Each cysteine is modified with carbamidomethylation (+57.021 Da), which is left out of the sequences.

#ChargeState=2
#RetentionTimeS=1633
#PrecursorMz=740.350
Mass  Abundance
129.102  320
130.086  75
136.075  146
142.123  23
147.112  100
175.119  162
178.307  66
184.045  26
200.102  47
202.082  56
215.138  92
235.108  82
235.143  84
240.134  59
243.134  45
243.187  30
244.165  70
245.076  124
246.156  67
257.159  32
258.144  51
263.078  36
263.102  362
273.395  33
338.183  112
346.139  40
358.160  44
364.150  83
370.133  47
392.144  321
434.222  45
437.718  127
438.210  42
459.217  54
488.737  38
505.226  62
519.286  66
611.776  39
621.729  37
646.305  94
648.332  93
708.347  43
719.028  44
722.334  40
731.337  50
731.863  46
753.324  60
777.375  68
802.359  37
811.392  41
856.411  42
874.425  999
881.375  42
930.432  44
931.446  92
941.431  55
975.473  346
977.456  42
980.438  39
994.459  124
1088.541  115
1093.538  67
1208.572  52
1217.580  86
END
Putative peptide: FDELTPEESKER (near certain, 99%)
Modified residues: none
Chemical formula: C63H98N16O25
Intensity explained: 57%
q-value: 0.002
Measured neutral mass: 1478.685 Da
Identified fragments:
874.43 → y7+
263.10 → b2+
975.47 → y8+
392.14 → b3+
175.12 → y1+
437.72 → y7++
245.08 → int(DE)
1088.54 → y9+
648.33 → y5+
215.14 → int(LT)
1217.58 → y10+
364.15 → a3+
235.11 → a2+
777.38 → y6+
519.29 → y4+
505.23 → b4+
240.13 → int(KE-H2O)
258.14 → int(KE)
731.34 → parent-H2O++
243.13 → int(EL)
358.16 → int(DEL)
856.41 → y7-H2O+

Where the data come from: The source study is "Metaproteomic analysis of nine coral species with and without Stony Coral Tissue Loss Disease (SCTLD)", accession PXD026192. Experimental condition: organism: Meandrina meandrites; material: coral nubbin (tissue with skeleton). Digestion was done with trypsin. Instrument | Orbitrap Fusion Lumos.